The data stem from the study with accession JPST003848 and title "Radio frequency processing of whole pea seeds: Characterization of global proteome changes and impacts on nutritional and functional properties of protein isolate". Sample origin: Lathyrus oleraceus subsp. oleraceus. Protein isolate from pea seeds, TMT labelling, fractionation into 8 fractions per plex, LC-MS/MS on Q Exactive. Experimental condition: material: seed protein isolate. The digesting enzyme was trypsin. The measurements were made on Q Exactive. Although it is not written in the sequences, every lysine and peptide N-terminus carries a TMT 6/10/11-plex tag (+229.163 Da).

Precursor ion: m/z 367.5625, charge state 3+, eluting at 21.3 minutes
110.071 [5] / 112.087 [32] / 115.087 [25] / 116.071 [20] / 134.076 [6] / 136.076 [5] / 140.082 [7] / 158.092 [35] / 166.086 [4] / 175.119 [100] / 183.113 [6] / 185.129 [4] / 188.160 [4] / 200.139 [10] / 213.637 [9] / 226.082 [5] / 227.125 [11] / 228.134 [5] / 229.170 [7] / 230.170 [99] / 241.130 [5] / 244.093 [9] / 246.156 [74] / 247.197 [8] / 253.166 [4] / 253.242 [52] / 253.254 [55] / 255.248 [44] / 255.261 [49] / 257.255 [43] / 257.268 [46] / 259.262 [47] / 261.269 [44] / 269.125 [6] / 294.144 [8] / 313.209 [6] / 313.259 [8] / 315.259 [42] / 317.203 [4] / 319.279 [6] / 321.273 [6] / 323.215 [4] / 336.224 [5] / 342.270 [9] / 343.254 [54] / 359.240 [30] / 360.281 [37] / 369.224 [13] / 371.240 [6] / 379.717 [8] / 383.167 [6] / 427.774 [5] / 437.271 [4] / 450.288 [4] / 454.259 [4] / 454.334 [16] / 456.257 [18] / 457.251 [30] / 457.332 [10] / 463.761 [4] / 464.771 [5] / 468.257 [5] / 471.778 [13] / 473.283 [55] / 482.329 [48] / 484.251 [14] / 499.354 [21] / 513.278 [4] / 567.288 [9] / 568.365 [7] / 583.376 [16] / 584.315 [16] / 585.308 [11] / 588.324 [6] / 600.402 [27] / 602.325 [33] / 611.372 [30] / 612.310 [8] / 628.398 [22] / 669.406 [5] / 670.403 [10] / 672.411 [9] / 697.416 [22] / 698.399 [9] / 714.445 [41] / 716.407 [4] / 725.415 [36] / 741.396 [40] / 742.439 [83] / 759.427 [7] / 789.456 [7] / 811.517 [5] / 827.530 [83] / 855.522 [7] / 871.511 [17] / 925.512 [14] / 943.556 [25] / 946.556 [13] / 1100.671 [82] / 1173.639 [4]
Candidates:
1. IRENIAR - probable
Chemical formula: C44[13C]4H86N15[15N]O13
Calculated mass: 1099.6665 Da
Intensity explained: 53%
Order not fixed by the main ion series: none
Peak assignments: R-NH3 immonium at 112.087 | y1-NH3 at 158.092 | y1 at 175.119 | cleaved tag at 230.170 | y2 at 246.156 | a1 at 315.259 | b1 at 343.254 | y3 at 359.240 | y6++ at 379.717 | y4-NH3 at 456.257 | y4 at 473.283 | b2-NH3 at 482.329 | b2 at 499.354 | int. RENI at 513.278 | y5-H2O at 584.315 | a3 at 600.402 | y5 at 602.325 | b3-NH3 at 611.372 | b3 at 628.398 | a4 at 714.445 | b4-NH3 at 725.415 | y6-NH3 at 741.396 | b4 at 742.439 | a5 at 827.530 | b5 at 855.522 | parent at 1100.671